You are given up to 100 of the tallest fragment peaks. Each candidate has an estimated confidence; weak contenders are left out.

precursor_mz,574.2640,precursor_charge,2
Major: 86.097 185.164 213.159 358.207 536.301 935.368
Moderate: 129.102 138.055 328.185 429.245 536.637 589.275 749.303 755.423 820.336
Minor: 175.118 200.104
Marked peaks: {"y4+": 358.207, "y5+": 429.245, "y6+": 589.275, "y7+": 749.303, "y8+": 820.336, "y9+": 935.368, "b2+": 213.159, "b3+": 328.185, "y1-H2O+": 129.102, "a2+": 185.164, "immonium L/I": 86.097}
Peptide matches:
1) VLDAC[Carbamidomethyl]C[Carbamidomethyl]APGGK (0.99)
Mods: carbamidomethylation on C5 and carbamidomethylation on C6; Matched intensity: 83%; Cleavages seen: 6 of 10; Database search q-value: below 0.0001; From protein: Ribosomal RNA small subunit methyltransferase B (rsmB, Q88RR3); Position in protein: 247-257; Neutral mass: 1146.513 Da; Order taken from the database: V1-L2, P8-K11

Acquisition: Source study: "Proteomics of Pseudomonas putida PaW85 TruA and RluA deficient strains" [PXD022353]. Species: Pseudomonas putida KT2440. Sample conditions: strain: PaW85 (KT2440 isogenic); material: whole cells; genotype: wild type; medium: M9 glucose + casamino acids; time: mid-log phase. The enzyme used for digestion was trypsin. Acquisition was done on LTQ Orbitrap XL.